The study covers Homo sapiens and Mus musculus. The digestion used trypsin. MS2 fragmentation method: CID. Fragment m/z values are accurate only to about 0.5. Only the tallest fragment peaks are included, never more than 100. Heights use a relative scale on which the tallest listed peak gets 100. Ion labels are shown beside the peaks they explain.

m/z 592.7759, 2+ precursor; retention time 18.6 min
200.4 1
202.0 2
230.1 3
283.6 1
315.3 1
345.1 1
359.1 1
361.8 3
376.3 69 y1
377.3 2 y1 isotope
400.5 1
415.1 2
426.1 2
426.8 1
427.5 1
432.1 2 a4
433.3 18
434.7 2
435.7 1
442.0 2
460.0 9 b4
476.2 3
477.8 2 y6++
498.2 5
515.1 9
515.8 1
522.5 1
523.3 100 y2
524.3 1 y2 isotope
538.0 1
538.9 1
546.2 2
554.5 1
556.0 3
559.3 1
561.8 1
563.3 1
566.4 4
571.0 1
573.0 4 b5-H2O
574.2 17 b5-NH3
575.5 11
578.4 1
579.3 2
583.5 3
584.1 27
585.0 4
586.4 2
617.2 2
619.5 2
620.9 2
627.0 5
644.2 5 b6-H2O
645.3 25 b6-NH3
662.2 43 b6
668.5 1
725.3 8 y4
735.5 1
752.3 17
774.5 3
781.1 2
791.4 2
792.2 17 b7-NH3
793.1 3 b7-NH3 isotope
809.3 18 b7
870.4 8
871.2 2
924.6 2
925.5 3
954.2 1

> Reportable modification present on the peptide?
Yes, the peptide has a TMT 6/10/11-plex tag on K8.

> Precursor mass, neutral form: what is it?
Subtract 1.00728 from the m/z and multiply the result by 2: 1183.537 Da.

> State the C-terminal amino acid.
Lysine (K).

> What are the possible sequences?
DDDNMAFK(+229.16)
Certainty: fairly confident, 90%
Not ruled out: none close

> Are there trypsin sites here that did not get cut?
No, none.

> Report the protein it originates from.
Monocarboxylate transporter 10 (Slc16a10, Q3U9N9, Mus musculus), residues 103 to 110.